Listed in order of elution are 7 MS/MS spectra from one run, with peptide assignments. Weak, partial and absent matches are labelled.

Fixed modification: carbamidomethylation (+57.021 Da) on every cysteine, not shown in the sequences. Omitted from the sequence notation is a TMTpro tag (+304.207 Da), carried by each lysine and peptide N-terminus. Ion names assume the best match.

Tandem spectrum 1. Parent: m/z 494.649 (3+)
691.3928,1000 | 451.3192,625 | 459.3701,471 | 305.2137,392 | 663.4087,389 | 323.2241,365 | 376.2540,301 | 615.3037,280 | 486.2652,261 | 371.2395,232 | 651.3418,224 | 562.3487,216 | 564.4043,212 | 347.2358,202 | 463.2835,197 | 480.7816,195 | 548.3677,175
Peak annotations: y1 +K (451.3192), y2 +L (564.4043), b1 +A (376.2540), b2 +S (463.2835), b3 +V (562.3487), b4 +E (691.3928), whole tag (305.2137)
Possible identities:
* ASVEARLK | 95%
Theoretical neutral mass: 1480.9223 Da
Backbone bonds with an ion: 6 of 7
Order not fixed by the main ion series: A5-R6

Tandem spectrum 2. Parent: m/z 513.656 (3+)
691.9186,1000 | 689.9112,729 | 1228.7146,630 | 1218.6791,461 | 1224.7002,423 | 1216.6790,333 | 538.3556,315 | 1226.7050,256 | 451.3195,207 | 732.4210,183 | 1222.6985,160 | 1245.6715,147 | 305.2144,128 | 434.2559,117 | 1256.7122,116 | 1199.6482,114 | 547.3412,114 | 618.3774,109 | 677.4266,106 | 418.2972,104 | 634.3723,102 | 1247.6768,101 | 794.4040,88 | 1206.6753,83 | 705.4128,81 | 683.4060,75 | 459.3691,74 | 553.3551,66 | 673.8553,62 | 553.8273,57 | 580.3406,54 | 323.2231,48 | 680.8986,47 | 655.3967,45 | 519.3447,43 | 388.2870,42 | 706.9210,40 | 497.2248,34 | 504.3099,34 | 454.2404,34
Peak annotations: y1 +K (451.3195), y2 +S (538.3556), y7²⁺ (553.3551), b1 +E (434.2559), b2 +L (547.3412), b3 +A (618.3774), b4 +N (732.4210), y3-NH3 (677.4266), a2 (519.3447), whole tag (305.2144)
Possible identities:
* ELANIRSK | 90%
Theoretical neutral mass: 1537.9437 Da
Backbone bonds with an ion: 6 of 7
Order not fixed by the main ion series: I5-R6

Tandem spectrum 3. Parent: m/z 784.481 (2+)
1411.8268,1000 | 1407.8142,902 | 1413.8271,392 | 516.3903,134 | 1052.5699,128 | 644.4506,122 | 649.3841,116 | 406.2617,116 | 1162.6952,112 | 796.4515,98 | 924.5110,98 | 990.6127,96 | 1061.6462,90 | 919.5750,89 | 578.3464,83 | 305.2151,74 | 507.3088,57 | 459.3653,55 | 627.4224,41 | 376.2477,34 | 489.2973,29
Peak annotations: none made
Possible identities: unidentified

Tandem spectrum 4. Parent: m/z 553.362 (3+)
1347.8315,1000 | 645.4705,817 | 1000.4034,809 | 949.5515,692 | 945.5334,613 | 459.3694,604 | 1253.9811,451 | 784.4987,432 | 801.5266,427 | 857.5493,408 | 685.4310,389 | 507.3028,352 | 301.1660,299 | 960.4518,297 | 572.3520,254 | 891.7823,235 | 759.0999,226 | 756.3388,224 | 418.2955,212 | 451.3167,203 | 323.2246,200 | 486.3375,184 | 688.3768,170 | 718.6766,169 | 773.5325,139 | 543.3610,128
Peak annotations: none made
Possible identities: unknown

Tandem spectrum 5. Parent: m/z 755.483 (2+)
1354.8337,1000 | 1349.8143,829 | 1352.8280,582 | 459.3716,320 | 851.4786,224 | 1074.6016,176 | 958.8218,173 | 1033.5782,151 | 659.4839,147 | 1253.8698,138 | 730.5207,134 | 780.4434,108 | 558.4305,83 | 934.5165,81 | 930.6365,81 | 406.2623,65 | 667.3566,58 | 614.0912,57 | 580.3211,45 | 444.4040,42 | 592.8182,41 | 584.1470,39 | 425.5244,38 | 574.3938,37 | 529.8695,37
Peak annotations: none made
Possible identities: not identified

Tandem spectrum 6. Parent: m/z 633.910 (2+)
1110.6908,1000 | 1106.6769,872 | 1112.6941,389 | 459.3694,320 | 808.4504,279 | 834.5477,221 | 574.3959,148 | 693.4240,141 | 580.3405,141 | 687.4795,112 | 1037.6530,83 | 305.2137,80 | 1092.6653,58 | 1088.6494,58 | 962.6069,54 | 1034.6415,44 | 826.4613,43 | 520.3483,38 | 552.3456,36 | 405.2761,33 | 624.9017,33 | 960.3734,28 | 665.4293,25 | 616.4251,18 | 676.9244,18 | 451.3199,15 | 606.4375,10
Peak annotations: none made
Possible identities: not identified

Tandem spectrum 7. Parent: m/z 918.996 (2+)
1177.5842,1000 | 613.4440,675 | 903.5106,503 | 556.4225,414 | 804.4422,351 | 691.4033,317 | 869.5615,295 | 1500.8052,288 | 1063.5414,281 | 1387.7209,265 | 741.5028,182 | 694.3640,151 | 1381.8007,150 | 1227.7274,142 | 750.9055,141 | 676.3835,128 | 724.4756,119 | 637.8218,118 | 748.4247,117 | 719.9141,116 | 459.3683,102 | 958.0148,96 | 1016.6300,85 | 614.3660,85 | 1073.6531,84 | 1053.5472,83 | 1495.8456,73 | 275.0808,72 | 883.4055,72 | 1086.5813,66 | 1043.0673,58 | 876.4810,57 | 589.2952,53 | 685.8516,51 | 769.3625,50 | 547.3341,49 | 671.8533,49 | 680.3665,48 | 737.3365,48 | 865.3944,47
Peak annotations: none made
Possible identities: unidentified

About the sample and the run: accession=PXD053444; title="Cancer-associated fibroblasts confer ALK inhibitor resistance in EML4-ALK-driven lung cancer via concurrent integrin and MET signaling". The sample material stems from Homo sapiens. Conditions of this sample: run type: fraction series; extract: whole proteome (no phospho-enrichment); tmt channels: vehicle (DMSO) or ALK inhibitor (AL1), monoculture or coculture with fibroblasts, 4 replicates each; fraction: 18. Digest: trypsin. What were the spectra measured on? Q Exactive.